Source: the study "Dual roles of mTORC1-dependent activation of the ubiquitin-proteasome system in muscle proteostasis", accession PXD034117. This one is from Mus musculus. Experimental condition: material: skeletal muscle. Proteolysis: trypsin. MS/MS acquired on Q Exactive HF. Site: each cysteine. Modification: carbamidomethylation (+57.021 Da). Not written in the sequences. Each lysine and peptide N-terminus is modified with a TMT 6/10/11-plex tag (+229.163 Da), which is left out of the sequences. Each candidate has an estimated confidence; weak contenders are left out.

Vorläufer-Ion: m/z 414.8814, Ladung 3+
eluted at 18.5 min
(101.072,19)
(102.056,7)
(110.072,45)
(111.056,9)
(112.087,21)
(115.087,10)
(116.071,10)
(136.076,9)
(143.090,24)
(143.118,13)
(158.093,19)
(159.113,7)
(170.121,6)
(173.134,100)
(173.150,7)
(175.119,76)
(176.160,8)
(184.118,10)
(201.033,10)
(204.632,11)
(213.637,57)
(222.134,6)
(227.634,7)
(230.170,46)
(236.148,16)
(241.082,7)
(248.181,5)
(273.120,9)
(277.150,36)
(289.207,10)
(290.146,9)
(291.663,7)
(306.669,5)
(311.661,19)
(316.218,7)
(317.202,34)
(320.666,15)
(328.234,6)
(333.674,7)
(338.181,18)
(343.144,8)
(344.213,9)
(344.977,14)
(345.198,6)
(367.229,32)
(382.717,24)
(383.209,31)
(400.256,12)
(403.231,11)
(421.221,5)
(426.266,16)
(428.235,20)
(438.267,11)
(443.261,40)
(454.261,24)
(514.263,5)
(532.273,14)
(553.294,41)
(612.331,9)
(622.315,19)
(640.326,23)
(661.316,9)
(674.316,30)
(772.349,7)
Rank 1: SHQEELDR
Reliability: 0.99
PTMs: only the fixed ones; Elemental formula: C48[13C]4H84N15[15N]O19; Error: +1.6 ppm; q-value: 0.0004; Protein match: FK506-binding protein 15 (Fkbp15, Q6P9Q6); Location: 765-772; Neutral mass: 1241.622 Da; Order taken from the database: none
Peak labels: 175.119 (y1) | 290.146 (y2) | 403.231 (y3) | 532.273 (y4) | 661.316 (y5) | 317.202 (b1) | 454.261 (b2) | 227.634 (b2²⁺) | 291.663 (b3²⁺) | 158.093 (y1-NH3) | 273.120 (y2-NH3) | 514.263 (y4-H2O) | 772.349 (y6-NH3) | 289.207 (a1) | 426.266 (a2) | 101.072 (Q immonium) | 102.056 (E immonium) | 110.072 (H immonium) | 112.087 (R-NH3 immonium) | 230.170 (cleaved tag)